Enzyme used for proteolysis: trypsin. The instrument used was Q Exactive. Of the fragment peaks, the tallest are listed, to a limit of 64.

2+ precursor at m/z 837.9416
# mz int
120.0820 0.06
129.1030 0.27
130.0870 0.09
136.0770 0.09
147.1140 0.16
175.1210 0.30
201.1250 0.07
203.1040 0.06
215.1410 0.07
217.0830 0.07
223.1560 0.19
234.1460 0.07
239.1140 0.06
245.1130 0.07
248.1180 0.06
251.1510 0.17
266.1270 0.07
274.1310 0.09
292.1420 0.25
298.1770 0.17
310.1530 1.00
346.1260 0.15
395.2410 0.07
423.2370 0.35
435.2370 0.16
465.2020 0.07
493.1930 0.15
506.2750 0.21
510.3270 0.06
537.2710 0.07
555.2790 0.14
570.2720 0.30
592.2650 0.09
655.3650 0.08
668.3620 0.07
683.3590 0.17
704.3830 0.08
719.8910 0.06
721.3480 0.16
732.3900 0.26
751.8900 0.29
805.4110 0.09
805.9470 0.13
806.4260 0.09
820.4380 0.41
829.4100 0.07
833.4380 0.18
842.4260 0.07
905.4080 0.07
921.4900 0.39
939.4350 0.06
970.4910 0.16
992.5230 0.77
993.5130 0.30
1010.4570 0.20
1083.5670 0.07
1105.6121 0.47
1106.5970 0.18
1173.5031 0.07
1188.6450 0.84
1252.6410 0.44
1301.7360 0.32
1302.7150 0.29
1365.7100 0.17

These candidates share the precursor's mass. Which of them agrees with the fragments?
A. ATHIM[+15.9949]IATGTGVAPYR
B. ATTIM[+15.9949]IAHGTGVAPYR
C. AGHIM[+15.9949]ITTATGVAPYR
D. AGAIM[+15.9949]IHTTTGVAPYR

Answer: A

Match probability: 0.99
Fragment assignments:
| m/z | ion |
|---|---|
| 136.0770 | Imm-Y |
| 175.1210 | y_1 |
| 223.1560 | internal-HI-CO |
| 239.1140 | internal-TH |
| 251.1510 | internal-HI |
| 292.1420 | b_3-H2O |
| 310.1530 | b_3 |
| 395.2410 | a_4 |
| 423.2370 | b_4 |
| 435.2370 | y_3 |
| 506.2750 | y_4 |
| 570.2720 | b_5 |
| 655.3650 | a_6 |
| 683.3590 | b_6 |
| 751.8900 | y_14++ |
| 820.4380 | y_8 |
| 921.4900 | y_9 |
| 992.5230 | y_10 |
| 1105.6121 | y_11 |
| 1188.6450 | y_12-CH4SO |
| 1252.6410 | y_12 |
| 1301.7360 | y_13-CH4SO |